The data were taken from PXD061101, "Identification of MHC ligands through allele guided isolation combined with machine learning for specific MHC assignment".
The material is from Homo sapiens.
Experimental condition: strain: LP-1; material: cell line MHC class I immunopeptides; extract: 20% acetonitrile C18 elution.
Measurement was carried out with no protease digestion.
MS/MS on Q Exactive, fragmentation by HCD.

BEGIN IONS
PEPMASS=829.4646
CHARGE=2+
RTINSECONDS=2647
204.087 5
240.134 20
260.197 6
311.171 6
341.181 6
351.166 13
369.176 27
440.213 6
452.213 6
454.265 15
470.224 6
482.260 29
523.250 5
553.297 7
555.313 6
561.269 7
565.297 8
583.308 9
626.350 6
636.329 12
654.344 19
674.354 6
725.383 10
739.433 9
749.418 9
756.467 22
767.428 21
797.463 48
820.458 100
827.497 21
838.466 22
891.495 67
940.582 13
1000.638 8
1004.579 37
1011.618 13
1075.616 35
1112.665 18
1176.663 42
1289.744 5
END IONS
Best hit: (pyro)-QKEITALAPSTM(ox)KIK, probability 0.99
Modified residues: cyclisation to pyroglutamate on the N-terminus and oxidation on M12
Formula: C73H128N18O23S
Calculated monoisotopic mass: 1656.9120 Da
Error: +1.6 ppm
Intensity explained: 90%
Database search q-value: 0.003
Labelled peaks: 240.13 -> b2+ | 260.20 -> y2+ | 341.18 -> a3+ | 351.17 -> b3-H2O+ | 369.18 -> b3+ | 454.27 -> a4+ | 482.26 -> b4+ | 553.30 -> b11-H2O++ | 555.31 -> a5+ | 561.27 -> int. PSTM(ox)K | 565.30 -> b5-H2O+ | 583.31 -> b5+ | 626.35 -> a6+ | 636.33 -> b6-H2O+ | 654.34 -> b6+ | 674.35 -> int. PSTM(ox)KI | 739.43 -> a7+ | 749.42 -> b7-H2O+ | 767.43 -> b7+ | 797.46 -> precursor-CH4SO++ | 820.46 -> y7+ | 827.50 -> y8-CH4SO+ | 838.47 -> b8+ | 891.50 -> y8+ | 940.58 -> y9-CH4SO+ | 1004.58 -> y9+ | 1011.62 -> y10-CH4SO+ | 1075.62 -> y10+ | 1112.67 -> y11-CH4SO+ | 1176.66 -> y11+ | 1289.74 -> y12+